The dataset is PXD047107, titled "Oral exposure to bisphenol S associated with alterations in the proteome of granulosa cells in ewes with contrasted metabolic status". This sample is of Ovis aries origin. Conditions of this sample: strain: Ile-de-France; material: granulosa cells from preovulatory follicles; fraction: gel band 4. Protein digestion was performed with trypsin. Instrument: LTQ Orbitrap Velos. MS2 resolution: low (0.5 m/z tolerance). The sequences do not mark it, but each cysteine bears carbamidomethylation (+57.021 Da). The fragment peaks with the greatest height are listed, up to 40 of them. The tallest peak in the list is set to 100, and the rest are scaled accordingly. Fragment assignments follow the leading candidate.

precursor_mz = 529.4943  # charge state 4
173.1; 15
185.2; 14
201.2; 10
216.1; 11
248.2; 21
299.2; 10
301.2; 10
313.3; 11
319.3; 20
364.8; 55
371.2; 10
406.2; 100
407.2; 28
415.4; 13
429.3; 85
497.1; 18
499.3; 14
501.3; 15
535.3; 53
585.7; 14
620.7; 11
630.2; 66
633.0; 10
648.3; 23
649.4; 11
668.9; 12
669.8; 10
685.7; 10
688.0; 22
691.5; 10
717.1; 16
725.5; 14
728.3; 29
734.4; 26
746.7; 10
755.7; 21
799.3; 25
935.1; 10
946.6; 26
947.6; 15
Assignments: 201.2 b2; 248.2 y2; 319.3 y3; 364.8 b6(2+); 406.2 y4; 407.2 y4+i; 429.3 b7(2+); 535.3 y5; 630.2 y12(2+); 648.3 y6; 649.4 y6+i; 725.5 b13-18(2+); 728.3 b6; 734.4 b13(2+); 946.6 y9; 947.6 y9+i
First choice: ISYNPDEPSKPSNIESATK with a calcium ion in place of two protons (+37.947 Da) (unlocalised)
P(correct): 0.90
Neutral mass: 2113.948 Da